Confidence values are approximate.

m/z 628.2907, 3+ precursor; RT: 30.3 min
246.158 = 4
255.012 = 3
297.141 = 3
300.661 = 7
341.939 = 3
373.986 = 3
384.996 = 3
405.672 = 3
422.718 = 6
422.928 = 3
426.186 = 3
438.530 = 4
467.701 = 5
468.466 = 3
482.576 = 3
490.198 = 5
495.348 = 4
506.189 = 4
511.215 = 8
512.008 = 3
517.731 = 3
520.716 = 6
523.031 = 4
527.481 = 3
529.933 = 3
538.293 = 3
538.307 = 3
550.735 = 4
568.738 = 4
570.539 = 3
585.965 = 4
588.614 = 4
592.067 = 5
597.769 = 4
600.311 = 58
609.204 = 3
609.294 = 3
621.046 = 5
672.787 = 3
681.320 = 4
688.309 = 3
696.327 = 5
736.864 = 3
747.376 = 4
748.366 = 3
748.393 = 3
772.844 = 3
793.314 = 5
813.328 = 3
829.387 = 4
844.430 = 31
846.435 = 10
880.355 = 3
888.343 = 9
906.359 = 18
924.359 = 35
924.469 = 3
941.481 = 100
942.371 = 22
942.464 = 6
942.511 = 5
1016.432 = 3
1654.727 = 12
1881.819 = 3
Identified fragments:
y2 +AR	246.16
y5 +PQE	600.31
y5++	300.66
y6 +F	747.38
y7 +P	844.43
y7++	422.72
y8 +P	941.48
y16	1654.73
b10	942.37
b12++ +PP	568.74
y8-NH3	924.47
b10-H2O	924.36
b11-H2O++	511.22
Match: EVGGGHGC[Carbamidomethyl]TSPPFPQEAR (confidence 0.90)
Elemental formula: C79H119N25O27S; Monoisotopic mass: 1881.8428 Da; Precursor error: +4.0 ppm; Explained intensity: 58%; Backbone bonds with an ion: 6 of 17; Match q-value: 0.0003; Species: Homo sapiens

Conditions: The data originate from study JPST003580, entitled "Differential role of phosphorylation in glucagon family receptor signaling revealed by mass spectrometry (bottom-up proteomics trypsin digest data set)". Species of origin: Homo sapiens. Experimental condition: strain: FreeStyle 293-F; material: cells; treatment: biotinylated GCGR antagonist; dose: 1 µM; time: 10 min. Protease for the digest: trypsin.